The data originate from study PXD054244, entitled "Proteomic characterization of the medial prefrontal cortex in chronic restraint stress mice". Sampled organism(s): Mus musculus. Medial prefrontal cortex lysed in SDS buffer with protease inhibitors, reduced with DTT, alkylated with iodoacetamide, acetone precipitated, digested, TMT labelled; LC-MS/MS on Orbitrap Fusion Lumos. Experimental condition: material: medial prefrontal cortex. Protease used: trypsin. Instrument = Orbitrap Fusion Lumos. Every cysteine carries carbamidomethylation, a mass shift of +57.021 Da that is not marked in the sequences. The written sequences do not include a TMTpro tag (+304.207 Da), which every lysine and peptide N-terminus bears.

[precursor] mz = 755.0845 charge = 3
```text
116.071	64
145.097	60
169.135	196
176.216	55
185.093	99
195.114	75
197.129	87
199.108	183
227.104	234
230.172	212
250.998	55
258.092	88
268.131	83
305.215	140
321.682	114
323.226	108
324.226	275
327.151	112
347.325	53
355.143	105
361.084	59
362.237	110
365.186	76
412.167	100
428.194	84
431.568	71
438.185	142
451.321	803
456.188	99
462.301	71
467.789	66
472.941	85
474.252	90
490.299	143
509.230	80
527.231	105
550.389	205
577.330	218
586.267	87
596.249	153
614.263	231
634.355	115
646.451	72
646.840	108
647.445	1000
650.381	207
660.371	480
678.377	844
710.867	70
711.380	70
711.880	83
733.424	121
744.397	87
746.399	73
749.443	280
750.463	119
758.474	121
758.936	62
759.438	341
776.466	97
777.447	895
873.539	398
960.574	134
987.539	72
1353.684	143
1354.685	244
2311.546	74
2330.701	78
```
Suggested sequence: GQSTVPPCTASPEPVK
Estimated probability: 99%
Modifications: only the fixed ones
Elemental formula: C86[13C]14H165N21[15N]4O31S
Precursor mass error: +6.2 ppm
Intensity explained: 66%
Backbone bonds with an ion: 10 of 15
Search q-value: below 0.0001
Protein: Microtubule-associated protein 4 (Map4, P27546)
Location: 588-603
Annotation:
* 169.14 = internal VP-CO
* 185.09 = internal SP
* 195.11 = internal PP
* 197.13 = internal VP
* 199.11 = internal PE-CO
* 227.10 = internal PE
* 258.09 = internal PC
* 305.22 = cleaved tag
* 324.23 = y3++
* 355.14 = internal PPC
* 362.24 = b1
* 451.32 = y1
* 462.30 = a2
* 490.30 = b2
* 527.23 = internal PPCTA
* 550.39 = y2
* 577.33 = b3
* 614.26 = internal PPCTAS
* 647.45 = y3
* 650.38 = a4
* 660.37 = b4-H2O
* 678.38 = b4
* 758.47 = y4-H2O
* 759.44 = b5-H2O
* 777.45 = b5
* 873.54 = y5
* 960.57 = y6